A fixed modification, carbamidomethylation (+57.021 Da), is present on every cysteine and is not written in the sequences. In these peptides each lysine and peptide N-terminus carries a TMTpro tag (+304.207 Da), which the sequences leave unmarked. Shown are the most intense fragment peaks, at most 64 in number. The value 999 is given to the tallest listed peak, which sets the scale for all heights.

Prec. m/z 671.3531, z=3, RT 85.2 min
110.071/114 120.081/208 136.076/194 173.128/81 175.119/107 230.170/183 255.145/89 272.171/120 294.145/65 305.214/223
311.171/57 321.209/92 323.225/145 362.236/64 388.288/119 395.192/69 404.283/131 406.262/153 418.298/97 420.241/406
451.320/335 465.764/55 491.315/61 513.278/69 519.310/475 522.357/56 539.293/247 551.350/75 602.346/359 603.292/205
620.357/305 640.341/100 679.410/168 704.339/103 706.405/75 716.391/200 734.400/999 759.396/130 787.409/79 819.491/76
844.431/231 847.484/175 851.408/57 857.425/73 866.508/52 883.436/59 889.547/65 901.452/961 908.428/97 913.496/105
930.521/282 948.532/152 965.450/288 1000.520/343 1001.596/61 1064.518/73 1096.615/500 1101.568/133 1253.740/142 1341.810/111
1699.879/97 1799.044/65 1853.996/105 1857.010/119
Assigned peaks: 175.119 = y1; 272.171 = y2; 603.292 = y5; 704.339 = y6; 851.408 = y7; 908.428 = y8; 965.450 = y9; 1064.518 = y10; 420.241 = b1; 519.310 = b2; 620.357 = b3; 734.400 = b4; 847.484 = b5; 948.532 = b6; 255.145 = y2-NH3; 539.293 = y5-CH4SO; 640.341 = y6-CH4SO; 787.409 = y7-CH4SO; 844.431 = y8-CH4SO; 901.452 = y9-CH4SO; 1000.520 = y10-CH4SO; 1101.568 = y11-CH4SO; 602.346 = b3-H2O; 716.391 = b4-H2O; 930.521 = b6-H2O; 491.315 = a2; 706.405 = a4; 819.491 = a5; 120.081 = F immonium; 305.214 = intact tag
Matches:
  DVTNLTVGGFTPM[Oxidation]SPR, 99%
Molecular formula: C81[13C]7H143N21[15N]2O28S; Monoisotopic mass: 2011.0369 Da; Precursor mass error: +0.3 ppm; Share of listed intensity explained: 64%; Bond coverage: 13 of 15; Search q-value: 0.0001; Protein: Transcription elongation factor SPT5 (Supt5h, O55201); Residues: 651-666; Neutral mass: 2011.037 Da; Residues whose order the peaks leave open: P12-S14

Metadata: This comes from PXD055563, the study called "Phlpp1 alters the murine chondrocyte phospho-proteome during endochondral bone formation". Sample origin: Mus musculus. Experimental condition: material: chondrocytes; extract: total protein (unenriched); fraction: 07. The protein sample was treated with trypsin for digestion. Spectra were acquired on Orbitrap Fusion Lumos.